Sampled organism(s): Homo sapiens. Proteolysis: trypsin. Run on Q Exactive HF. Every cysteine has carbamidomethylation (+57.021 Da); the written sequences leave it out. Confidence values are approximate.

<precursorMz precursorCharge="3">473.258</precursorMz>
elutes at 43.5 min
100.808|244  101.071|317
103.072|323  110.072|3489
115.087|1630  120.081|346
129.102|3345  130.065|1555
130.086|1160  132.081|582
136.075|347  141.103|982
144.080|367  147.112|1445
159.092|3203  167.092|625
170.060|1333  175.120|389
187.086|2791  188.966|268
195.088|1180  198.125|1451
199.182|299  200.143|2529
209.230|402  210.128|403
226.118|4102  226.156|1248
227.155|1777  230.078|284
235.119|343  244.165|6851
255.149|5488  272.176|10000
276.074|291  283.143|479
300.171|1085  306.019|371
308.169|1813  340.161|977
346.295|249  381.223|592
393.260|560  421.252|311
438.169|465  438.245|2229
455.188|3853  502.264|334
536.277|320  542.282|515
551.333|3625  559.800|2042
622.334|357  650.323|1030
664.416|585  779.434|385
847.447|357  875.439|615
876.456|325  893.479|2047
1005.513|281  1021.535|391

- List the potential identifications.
  1. WIPQNDLLGHPK (0.90)
2. WLPQNDLLGHPK (0.05)
Leucine and isoleucine cannot be told apart here.

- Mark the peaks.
  101.071 = imm. Q, 110.072 = imm. H, 129.102 = y1-H2O, 130.086 = y1-NH3, 147.112 = y1, 159.092 = imm. W, 167.092 = int. GH-CO, 195.088 = int. GH, 198.125 = int. PQ-CO, 226.118 = int. PQ, 226.156 = y2-H2O, 230.078 = int. ND, 235.119 = int. HP, 244.165 = y2, 272.176 = a2, 300.171 = b2, 308.169 = int. LGH, 340.161 = int. PQN, 381.223 = y3, 421.252 = int. LLGH, 438.245 = y4, 455.188 = int. PQND, 502.264 = y9-H2O++, 551.333 = y5, 559.800 = y10++, 664.416 = y6, 779.434 = y7, 876.456 = y8-NH3, 893.479 = y8, 1021.535 = y9